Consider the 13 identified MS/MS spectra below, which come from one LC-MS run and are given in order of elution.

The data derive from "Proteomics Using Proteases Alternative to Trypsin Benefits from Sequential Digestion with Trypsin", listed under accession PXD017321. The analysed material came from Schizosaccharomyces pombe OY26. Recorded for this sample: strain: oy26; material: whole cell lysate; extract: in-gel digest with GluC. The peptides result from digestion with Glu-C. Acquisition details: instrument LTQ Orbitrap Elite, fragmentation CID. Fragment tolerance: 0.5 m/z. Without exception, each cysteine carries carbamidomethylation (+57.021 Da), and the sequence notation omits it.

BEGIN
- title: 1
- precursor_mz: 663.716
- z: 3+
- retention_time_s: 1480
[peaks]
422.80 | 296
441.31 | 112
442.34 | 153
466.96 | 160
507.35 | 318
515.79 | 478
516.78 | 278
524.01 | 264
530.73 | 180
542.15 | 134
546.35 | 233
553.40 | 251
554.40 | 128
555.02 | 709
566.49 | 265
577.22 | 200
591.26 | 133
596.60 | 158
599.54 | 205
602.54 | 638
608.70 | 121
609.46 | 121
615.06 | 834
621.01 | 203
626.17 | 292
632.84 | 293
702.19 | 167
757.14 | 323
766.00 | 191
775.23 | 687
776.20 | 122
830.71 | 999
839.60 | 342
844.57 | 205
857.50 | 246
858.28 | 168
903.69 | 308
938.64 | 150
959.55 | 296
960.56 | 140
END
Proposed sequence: IAKQSSKTDVSPKKSKKE (0.90)
Share of listed intensity explained: 36%; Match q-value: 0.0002; Taxon: Schizosaccharomyces pombe; Stretches of unproven order: K3-Q4, S5-D9, V10-K16, K17-E18
Peak labels: 515.79 y9 2+, 775.23 y14 2+, 602.54 y16 3+, 938.64 y17 2+, 441.31 b4, 959.55 b9, 857.50 b16 2+, 422.80 b8 2+ or y7 2+, 615.06 b17 3+ or y11-H2O 2+, 844.57 y7 or b8, 960.56 b9 isotope

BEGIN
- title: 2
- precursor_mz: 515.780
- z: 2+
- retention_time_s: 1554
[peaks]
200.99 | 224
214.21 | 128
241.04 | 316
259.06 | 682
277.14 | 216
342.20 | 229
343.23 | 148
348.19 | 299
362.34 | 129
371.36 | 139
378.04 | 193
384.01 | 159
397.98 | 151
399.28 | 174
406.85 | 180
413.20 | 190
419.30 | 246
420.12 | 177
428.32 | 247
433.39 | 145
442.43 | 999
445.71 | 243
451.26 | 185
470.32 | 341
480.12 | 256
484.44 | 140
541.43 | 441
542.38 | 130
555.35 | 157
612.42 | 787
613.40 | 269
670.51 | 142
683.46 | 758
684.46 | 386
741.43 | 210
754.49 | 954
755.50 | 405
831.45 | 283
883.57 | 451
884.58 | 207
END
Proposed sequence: AKKAAAAAAEE (0.99)
Share of listed intensity explained: 64%; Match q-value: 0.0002; Taxon: Schizosaccharomyces pombe; Stretches of unproven order: A1-K2, K3-A4
Peak labels: 277.14 y2, 348.19 y3, 419.30 y4, 831.45 y9, 399.28 b4, 470.32 b5, 541.43 b6, 612.42 b7, 683.46 b8, 342.20 b8 2+, 754.49 b9, 883.57 b10, 442.43 b10 2+, 371.36 a4, 542.38 b6 isotope, 613.40 b7 isotope, 684.46 b8 isotope, 755.50 b9 isotope, 884.58 b10 isotope

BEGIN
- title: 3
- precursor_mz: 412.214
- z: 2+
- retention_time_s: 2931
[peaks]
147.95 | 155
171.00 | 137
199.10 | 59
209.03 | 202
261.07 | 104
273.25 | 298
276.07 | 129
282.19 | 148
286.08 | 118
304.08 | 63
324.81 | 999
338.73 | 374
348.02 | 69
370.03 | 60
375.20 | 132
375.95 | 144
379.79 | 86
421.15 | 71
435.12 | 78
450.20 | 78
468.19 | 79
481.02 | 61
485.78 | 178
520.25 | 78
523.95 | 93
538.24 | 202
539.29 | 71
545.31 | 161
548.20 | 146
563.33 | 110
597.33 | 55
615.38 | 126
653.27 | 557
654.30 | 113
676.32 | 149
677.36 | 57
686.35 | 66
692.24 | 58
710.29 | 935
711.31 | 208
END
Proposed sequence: IGDYVKE (0.90); IGDYKVE (0.10)
The evidence is split between these peptides.
Share of listed intensity explained: 52%; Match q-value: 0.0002; Taxon: Schizosaccharomyces pombe; Stretches of unproven order: none
Peak labels for the leading candidate: 147.95 y1, 276.07 y2, 375.20 y3, 538.24 y4, 653.27 y5, 710.29 y6, 171.00 b2, 286.08 b3, 548.20 b5, 676.32 b6, 338.73 b6 2+, 692.24 y6-H2O, 421.15 a4, 539.29 y4 isotope, 654.30 y5 isotope, 677.36 b6 isotope, 711.31 y6 isotope

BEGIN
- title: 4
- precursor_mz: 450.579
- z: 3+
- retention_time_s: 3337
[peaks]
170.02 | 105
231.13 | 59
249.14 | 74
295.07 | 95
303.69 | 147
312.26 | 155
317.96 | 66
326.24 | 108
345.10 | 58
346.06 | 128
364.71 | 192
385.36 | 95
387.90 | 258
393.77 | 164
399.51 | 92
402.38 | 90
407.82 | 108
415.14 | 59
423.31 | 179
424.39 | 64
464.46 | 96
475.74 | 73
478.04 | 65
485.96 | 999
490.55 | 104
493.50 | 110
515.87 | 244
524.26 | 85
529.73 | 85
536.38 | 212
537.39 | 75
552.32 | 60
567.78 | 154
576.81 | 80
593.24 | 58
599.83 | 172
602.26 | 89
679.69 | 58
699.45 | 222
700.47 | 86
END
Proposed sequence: SKHQGLYIKFE (0.99)
Share of listed intensity explained: 27%; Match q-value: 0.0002; Taxon: Schizosaccharomyces pombe; Stretches of unproven order: S1-K2, H3-L6
Peak labels: 295.07 y2, 423.31 y3, 536.38 y4, 699.45 y5, 567.78 y9 2+, 326.24 b6 2+, 407.82 b7 2+, 464.46 b8 2+, 602.26 b10 2+, 424.39 y3 isotope, 537.39 y4 isotope, 700.47 y5 isotope

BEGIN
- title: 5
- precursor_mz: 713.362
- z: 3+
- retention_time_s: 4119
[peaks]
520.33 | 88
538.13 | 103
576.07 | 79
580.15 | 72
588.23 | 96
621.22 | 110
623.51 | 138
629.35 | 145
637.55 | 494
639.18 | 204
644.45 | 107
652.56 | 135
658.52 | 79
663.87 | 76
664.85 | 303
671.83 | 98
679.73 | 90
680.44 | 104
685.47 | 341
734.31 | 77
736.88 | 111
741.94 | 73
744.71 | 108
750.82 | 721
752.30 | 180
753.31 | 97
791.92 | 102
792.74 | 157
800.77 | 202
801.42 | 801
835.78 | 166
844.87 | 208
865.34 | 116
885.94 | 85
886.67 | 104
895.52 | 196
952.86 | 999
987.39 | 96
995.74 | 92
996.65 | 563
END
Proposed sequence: AASKFAERNAQVILTSTDSE (0.90)
Share of listed intensity explained: 53%; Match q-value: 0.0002; Taxon: Schizosaccharomyces pombe; Stretches of unproven order: A1-A6, E7-Q11, T17-D18, S19-E20
Peak labels: 538.13 y5, 639.18 y6, 752.30 y7, 865.34 y8, 576.07 b6, 588.23 b11 2+, 637.55 b12 2+, 750.82 b14 2+, 801.42 b15 2+, 844.87 b16 2+, 952.86 b18 2+, 621.22 y6-H2O, 734.31 y7-H2O, 753.31 y7 isotope

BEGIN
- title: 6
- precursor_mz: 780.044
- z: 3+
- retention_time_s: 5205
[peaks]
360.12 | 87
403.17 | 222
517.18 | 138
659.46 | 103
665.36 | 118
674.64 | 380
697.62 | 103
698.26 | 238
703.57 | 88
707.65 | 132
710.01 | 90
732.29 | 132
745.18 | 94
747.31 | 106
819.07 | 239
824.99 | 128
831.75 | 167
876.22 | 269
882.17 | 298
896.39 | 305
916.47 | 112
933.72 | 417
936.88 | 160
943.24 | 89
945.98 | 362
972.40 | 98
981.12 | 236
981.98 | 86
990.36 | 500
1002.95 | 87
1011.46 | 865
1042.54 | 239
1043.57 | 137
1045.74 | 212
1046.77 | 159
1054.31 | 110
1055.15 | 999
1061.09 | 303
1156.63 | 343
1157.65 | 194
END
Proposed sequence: TEELDDETLRKYIYGGHVAE (0.99)
Share of listed intensity explained: 29%; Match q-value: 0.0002; Stretches of unproven order: T1-E3, L4-D5, D6-H17, V18-E20
Peak labels: 876.22 y15 2+, 990.36 y17 2+, 1011.46 b17 2+, 674.64 b17 3+, 745.18 y13-H2O 2+, 703.57 b6 or y12 2+, 933.72 y16 2+ or b8

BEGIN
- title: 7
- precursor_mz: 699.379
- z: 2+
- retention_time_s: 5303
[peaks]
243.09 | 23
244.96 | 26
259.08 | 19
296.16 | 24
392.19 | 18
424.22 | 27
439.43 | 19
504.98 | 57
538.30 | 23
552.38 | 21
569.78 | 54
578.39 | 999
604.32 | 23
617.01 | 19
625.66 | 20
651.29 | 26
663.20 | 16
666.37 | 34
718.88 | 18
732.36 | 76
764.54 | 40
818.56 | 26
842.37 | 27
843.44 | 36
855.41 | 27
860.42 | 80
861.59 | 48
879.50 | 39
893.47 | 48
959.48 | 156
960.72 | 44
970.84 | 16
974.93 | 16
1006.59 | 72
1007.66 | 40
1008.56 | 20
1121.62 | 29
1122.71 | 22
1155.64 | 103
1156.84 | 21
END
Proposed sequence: LEPVVQKVLDEE (0.99)
Share of listed intensity explained: 77%; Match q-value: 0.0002; Taxon: Schizosaccharomyces pombe; Stretches of unproven order: L1-E2, P3-V4
Peak labels: 392.19 y3, 604.32 y5, 732.36 y6, 860.42 y7, 959.48 y8, 1155.64 y10, 578.39 y10 2+, 243.09 b2, 538.30 b5, 666.37 b6, 893.47 b8, 1006.59 b9, 1121.62 b10, 259.08 y2-H2O, 842.37 y7-H2O, 843.44 y7-NH3, 861.59 y7 isotope, 1007.66 b9 isotope, 1122.71 b10 isotope, 1156.84 y10 isotope

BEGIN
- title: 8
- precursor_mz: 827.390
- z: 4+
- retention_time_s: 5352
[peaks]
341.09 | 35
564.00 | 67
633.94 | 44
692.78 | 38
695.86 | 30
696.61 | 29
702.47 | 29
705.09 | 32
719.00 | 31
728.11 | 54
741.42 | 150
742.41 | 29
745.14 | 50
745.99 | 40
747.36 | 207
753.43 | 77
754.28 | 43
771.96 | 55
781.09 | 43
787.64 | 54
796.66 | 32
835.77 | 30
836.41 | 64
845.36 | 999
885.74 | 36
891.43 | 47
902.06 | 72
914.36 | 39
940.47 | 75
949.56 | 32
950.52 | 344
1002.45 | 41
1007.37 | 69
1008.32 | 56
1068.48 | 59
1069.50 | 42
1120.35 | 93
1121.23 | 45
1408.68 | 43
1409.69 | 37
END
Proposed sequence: TALGFFTDNTPENPLPTSYQVHSHSMKASE (0.90)
Share of listed intensity explained: 49%; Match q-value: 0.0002; Taxon: Schizosaccharomyces pombe; Stretches of unproven order: T1-T10, P11-N13, P14-L15, P16-S18, Y19-E30
Peak labels: 702.47 y12 2+, 845.36 y15 2+, 1120.35 y20 2+, 747.36 y20 3+, 1068.48 b10, 1408.68 b13, 741.42 y20-H2O 3+ or y20-NH3 3+, 1069.50 b10 isotope, 1409.69 b13 isotope

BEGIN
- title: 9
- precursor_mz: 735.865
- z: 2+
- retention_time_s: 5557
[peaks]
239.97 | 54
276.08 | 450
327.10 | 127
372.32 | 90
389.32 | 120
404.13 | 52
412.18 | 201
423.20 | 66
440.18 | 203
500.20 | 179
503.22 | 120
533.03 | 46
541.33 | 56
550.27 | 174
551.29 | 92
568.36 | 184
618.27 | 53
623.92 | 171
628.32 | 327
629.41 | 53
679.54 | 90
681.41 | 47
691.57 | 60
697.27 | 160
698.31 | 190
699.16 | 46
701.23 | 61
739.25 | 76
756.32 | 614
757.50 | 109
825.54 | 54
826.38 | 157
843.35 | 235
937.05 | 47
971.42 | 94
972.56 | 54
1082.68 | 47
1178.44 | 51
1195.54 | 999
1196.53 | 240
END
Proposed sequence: (-17.03)-QLFQQQPDNIKE (0.99)
Share of listed intensity explained: 76%; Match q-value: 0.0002; Taxon: Schizosaccharomyces pombe; Stretches of unproven order: Q1-L2, K11-E12
Peak labels: 276.08 y2, 389.32 y3, 503.22 y4, 618.27 y5, 843.35 y7, 971.42 y8, 550.27 y9 2+, 623.92 y10 2+, 500.20 b4, 628.32 b5, 756.32 b6, 1195.54 b10, 697.27 y6-H2O, 698.31 y6-NH3, 826.38 y7-NH3, 541.33 y9-H2O 2+, 739.25 b6-NH3, 1178.44 b10-NH3, 629.41 b5 isotope, 699.16 y6-NH3 isotope, 757.50 b6 isotope, 972.56 y8 isotope, 1196.53 b10 isotope

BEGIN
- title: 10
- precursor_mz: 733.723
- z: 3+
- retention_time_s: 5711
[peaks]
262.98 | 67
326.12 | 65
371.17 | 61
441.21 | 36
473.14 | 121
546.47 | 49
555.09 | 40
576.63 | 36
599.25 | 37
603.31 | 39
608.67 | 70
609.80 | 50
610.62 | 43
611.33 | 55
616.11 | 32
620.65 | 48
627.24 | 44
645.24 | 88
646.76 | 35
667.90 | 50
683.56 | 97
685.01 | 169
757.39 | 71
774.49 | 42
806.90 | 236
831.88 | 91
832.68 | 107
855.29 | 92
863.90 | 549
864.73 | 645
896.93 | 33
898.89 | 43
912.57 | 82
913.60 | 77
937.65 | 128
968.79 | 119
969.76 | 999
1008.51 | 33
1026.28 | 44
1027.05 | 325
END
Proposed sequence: IFRAKKFDVLFM(+15.99)VDPIDE (0.99)
Share of listed intensity explained: 29%; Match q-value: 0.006; Taxon: Schizosaccharomyces pombe; Stretches of unproven order: I1-F11, M12-V13
Peak labels: 262.98 y2, 473.14 y4, 683.56 b11 2+, 806.90 b13 2+, 863.90 b14 2+, 912.57 b15 2+, 968.79 b16 2+, 685.01 b17 3+

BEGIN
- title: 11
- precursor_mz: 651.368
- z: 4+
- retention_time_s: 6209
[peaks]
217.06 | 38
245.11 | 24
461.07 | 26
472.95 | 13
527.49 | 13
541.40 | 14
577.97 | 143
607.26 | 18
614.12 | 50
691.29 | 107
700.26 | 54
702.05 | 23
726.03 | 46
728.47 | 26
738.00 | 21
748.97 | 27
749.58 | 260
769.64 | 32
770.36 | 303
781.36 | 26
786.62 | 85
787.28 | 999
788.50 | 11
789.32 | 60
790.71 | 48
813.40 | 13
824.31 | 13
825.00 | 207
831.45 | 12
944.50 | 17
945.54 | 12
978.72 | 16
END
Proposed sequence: MLIAAMGPKIPVPAYGVGTALFKKE (0.90)
Share of listed intensity explained: 56%; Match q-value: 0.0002; Taxon: Schizosaccharomyces pombe; Stretches of unproven order: M1-L2, M6-I10, P11-V12, P13-E25
Peak labels: 691.29 y13 2+, 461.07 y13 3+, 789.32 y15 2+, 702.05 y20 3+, 749.58 y22 3+, 787.28 y23 3+, 245.11 b2, 217.06 a2

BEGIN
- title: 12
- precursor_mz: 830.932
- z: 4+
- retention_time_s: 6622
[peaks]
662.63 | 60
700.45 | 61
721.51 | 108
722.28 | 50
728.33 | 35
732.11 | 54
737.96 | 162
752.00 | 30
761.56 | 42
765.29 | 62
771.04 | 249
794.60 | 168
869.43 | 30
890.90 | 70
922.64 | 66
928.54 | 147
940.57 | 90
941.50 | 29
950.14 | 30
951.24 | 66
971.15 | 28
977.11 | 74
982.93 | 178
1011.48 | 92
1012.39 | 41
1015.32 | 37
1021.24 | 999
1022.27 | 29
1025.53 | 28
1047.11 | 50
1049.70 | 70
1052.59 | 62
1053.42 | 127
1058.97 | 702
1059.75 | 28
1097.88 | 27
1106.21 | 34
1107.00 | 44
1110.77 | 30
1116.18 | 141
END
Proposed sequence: (+42.01)-SALNKIVKRSSSQPTETDLLVAQCLYDLE (0.90)
Share of listed intensity explained: 67%; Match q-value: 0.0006; Taxon: Schizosaccharomyces pombe; Stretches of unproven order: S1-R9, S10-Q13, P14-L19, Q23-L25
Peak labels: 940.57 y7, 1011.48 y8, 1052.59 b9, 721.51 b13 2+, 1049.70 b19 2+, 1106.21 b20 2+, 737.96 b20 3+, 771.04 b21 3+, 928.54 b25 3+, 982.93 b26 3+, 1021.24 b27 3+, 1058.97 b28 3+, 941.50 y7 isotope, 1012.39 y8 isotope

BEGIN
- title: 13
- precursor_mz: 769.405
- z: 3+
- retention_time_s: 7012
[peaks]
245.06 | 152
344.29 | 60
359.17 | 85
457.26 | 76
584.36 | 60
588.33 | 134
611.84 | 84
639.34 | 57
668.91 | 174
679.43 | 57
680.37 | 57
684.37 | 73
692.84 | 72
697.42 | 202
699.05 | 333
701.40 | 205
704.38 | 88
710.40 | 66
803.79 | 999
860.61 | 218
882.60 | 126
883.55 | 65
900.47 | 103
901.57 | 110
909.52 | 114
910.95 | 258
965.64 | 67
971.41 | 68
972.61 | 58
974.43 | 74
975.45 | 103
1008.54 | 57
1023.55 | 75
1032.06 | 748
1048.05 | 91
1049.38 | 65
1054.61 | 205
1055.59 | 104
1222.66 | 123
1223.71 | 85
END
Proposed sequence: TILQQIGQGDPALAQAITQNPE (0.99)
Share of listed intensity explained: 60%; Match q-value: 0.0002; Taxon: Schizosaccharomyces pombe; Stretches of unproven order: T1-Q5, G7-Q8, G9-D10, P11-A12, Q15-A16, P21-E22
Peak labels: 245.06 y2, 359.17 y3, 588.33 y5, 701.40 y6, 900.47 y8, 971.41 y9, 584.36 b5, 697.42 b6, 882.60 b8, 1054.61 b10, 1222.66 b12, 611.84 b12 2+, 704.38 b14 2+, 803.79 b16 2+, 910.95 b18 2+, 974.43 b19 2+, 684.37 y6-NH3, 679.43 b6-H2O, 680.37 b6-NH3, 901.57 b18-H2O 2+, 965.64 b19-H2O 2+, 883.55 b8 isotope, 1055.59 b10 isotope, 1223.71 b12 isotope